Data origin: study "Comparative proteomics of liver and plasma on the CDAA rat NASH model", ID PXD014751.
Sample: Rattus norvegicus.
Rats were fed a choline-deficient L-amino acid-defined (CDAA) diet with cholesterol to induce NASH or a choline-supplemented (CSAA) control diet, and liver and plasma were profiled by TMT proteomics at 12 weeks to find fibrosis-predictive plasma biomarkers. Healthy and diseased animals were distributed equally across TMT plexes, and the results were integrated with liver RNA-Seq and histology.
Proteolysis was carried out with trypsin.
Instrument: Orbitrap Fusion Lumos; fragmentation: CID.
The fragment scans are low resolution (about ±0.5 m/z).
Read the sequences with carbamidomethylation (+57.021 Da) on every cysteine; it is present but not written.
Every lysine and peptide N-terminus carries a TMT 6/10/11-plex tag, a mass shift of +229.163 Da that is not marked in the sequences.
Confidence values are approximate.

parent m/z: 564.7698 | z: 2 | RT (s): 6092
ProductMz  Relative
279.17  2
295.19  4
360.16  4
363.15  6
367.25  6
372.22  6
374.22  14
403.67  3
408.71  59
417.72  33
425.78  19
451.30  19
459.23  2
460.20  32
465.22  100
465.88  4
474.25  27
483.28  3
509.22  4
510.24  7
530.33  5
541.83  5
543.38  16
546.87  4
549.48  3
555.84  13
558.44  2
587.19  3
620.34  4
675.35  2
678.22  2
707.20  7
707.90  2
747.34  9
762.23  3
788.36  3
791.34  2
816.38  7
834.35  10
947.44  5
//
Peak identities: 295.19 y2 | 367.25 b1 | 374.22 b4++ | 408.71 b5-H2O++ | 417.72 b5++ | 465.22 b6-H2O++ | 474.25 b6++ | 530.33 b2 | 555.84 precursor-H2O++ | 587.19 b3 | 747.34 b4 | 762.23 y6 | 816.38 b5-H2O | 834.35 b5 | 947.44 b6
Call: HYGCSLY
Confidence: confident, 98%
PTMs: only the fixed ones; Elemental formula: C48[13C]4H74N11[15N]O14S; Precursor error: -2.0 ppm; Intensity explained: 65%; Bonds covered: 6 of 6; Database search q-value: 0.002; Species: Rattus norvegicus; Observed mass: 1127.525 Da; Specificity: one end was not made by the enzyme